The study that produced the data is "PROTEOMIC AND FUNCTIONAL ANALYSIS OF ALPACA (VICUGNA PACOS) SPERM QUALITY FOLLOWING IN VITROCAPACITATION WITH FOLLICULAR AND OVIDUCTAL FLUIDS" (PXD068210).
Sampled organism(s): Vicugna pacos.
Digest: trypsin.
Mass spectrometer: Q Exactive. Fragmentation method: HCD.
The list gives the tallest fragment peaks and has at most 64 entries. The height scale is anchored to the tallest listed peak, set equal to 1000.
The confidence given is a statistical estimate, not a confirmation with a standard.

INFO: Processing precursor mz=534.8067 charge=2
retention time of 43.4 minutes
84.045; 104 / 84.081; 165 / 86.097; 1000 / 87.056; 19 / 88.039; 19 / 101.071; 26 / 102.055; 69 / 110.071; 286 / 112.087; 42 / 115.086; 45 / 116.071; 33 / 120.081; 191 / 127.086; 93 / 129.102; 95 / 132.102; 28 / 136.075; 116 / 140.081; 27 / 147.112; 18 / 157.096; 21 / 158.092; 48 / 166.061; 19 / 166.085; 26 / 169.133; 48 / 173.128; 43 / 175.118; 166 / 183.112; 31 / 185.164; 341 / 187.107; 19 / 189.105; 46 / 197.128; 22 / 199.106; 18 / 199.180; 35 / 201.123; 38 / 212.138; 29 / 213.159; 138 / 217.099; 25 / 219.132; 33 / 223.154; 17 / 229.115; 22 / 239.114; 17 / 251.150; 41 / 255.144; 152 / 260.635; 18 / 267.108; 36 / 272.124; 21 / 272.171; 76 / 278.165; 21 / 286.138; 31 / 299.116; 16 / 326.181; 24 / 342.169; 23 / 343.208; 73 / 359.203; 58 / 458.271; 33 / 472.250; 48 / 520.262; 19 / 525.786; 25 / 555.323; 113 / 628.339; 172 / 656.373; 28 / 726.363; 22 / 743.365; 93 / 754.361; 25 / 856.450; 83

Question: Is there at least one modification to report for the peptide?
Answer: Yes, modified as follows: deamidation on Q7.

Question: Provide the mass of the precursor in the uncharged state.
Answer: 1067.599 Da = 2 × (m/z − 1.00728).

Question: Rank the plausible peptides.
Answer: VLLDGVQ(deam)APR
Confidence: confident

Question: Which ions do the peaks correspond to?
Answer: 86.097 (Imm-L/I) | 88.039 (Imm-D) | 112.087 (Imm-R-NH3) | 129.102 (int(GV-CO)) | 157.096 (int(GV)) | 158.092 (y1-NH3) | 175.118 (y1) | 185.164 (a2) | 201.123 (int(LD-CO)) | 213.159 (b2) | 229.115 (int(LD)) | 255.144 (y2-NH3) | 272.124 (int(DGV)) | 272.171 (y2) | 286.138 (int(LDG)) | 326.181 (y3-NH3) | 343.208 (y3) | 472.250 (y4) | 628.339 (y6) | 743.365 (y7) | 856.450 (y8)

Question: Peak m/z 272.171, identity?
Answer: The ion at m/z 272.171 is y2, corresponding to the last 2 residues (PR), charge 1+.